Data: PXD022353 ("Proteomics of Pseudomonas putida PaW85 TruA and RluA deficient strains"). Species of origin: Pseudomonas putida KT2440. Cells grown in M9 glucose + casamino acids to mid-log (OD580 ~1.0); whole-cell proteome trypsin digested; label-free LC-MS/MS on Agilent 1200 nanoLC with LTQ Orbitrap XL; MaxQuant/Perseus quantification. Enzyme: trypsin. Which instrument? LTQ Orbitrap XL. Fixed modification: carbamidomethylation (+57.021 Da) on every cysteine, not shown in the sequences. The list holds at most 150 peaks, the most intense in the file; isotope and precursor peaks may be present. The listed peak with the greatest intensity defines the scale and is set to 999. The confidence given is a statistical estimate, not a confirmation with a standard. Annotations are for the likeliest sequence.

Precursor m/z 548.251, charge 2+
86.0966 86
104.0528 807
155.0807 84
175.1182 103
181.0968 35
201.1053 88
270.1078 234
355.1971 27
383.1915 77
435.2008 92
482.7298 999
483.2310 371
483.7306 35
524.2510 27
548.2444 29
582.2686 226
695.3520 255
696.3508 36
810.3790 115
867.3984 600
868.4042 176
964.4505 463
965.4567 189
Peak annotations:
482.73 → y8^2+
104.05 → M immonium
867.40 → y7
964.45 → y8
483.23 → y8^2+ isotope
695.35 → y5
270.11 → PGD internal
582.27 → y4
965.46 → y8 isotope
868.40 → y7 isotope
810.38 → y6
175.12 → y1
435.20 → y3
201.11 → a2
86.10 → L/I immonium
155.08 → PG internal
383.19 → PGDL internal
696.35 → y5 isotope
483.73 → y8^2+ 2nd isotope
Shortlist:
#1 MPGDLFMER (prob. 0.99)
Chemical formula: C47H74N12O14S2; Share of listed intensity explained: 98%; Cleavages seen: 7 of 8; Taxon: Pseudomonas putida; Neutral mass: 1094.487 Da; Residues whose order the peaks leave open: M7-E8